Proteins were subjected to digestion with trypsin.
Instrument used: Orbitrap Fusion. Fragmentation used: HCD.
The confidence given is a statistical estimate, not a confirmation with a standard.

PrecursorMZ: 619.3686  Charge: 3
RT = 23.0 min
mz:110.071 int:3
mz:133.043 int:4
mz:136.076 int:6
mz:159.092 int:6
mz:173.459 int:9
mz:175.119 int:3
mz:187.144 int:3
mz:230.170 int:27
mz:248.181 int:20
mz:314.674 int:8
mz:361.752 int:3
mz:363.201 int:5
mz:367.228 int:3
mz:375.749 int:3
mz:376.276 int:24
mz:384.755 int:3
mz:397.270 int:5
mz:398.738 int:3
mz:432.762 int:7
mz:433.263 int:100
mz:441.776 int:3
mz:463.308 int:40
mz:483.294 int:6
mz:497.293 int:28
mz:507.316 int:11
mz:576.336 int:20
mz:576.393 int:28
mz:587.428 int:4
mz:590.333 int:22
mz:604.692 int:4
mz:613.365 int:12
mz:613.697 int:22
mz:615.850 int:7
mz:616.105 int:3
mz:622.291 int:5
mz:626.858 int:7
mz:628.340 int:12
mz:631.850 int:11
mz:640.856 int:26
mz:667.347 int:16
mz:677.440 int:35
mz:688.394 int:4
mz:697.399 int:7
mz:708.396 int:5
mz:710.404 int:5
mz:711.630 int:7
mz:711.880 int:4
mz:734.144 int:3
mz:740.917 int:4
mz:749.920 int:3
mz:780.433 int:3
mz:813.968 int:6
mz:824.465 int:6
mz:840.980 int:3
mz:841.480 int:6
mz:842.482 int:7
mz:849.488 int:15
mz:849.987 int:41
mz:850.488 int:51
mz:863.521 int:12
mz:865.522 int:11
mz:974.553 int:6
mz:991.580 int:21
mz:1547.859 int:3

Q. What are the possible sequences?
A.
  (tmt)-K(tmt)YDQWTISK(tmt) (prob. 99%)

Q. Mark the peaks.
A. {"b3++": 433.263, "y2": 463.308, "y4": 677.440, "b4++": 497.293, "y3": 576.393, "tag ion": 230.170, "b6++": 640.856, "y1": 376.276, "b5++": 590.333, "p-NH3+++": 613.697, "y6": 991.580, "y5": 863.521, "p-H2O+++": 613.365, "b6-H2O++": 631.850, "b3": 865.522, "b7++": 697.399, "y6-NH3": 974.553, "imm(Y)": 136.076, "imm(W)": 159.092, "b8++": 740.917, "b7-H2O++": 688.394, "b1": 587.428, "b2++": 375.749}

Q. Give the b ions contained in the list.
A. b1, b2, b3, b4, b5, b6, b7 and b8.

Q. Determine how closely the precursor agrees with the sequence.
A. +1.5 ppm, based on a calculated m/z of 619.3677.